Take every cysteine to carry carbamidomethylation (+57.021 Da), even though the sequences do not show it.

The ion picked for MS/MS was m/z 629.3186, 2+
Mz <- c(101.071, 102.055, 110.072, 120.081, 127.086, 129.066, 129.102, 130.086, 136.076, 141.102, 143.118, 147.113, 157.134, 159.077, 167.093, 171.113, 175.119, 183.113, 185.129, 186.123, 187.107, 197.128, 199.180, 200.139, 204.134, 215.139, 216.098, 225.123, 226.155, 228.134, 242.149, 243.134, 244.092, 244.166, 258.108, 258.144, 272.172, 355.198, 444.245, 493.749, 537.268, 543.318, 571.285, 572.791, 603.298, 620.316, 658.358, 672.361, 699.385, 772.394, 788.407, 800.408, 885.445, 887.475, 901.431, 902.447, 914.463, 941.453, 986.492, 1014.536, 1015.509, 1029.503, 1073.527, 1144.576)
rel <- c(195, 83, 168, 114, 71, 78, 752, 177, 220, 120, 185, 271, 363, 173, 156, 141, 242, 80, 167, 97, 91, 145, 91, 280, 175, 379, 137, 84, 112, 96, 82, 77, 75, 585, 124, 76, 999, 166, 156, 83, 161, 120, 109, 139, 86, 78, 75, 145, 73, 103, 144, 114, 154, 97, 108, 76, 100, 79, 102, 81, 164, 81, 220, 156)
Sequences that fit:
* ELTNQEVAEPK (confidence 0.99)
Monoisotopic mass: 1256.6248 Da | Mass error: -1.7 ppm | Share of listed intensity explained: 37% | Bonds covered: 9 of 10 | Protein match: LRR binding FLII interacting protein 1 (LRRFIP1, F6YGR4) | Residues whose order the peaks leave open: E1-L2
Peak labels: 101.071 is immonium Q | 102.055 is a1 | 129.102 is y1-H2O | 130.086 is y1-NH3 | 147.113 is y1 | 215.139 is a2 | 225.123 is b2-H2O | 226.155 is y2-H2O | 243.134 is b2 | 244.166 is y2 | 355.198 is y3-H2O | 444.245 is y4 | 543.318 is y5 | 620.316 is prec-H2O^2+ | 672.361 is y6 | 800.408 is y7 | 885.445 is b8 | 914.463 is y8 | 1015.509 is y9

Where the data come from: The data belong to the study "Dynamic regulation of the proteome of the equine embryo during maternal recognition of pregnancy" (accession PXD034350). Biological source: Equus caballus. Experimental condition: material: embryo (conceptus). The protein sample was treated with trypsin for digestion. Fragmentation was carried out by HCD, with Q Exactive HF as the instrument.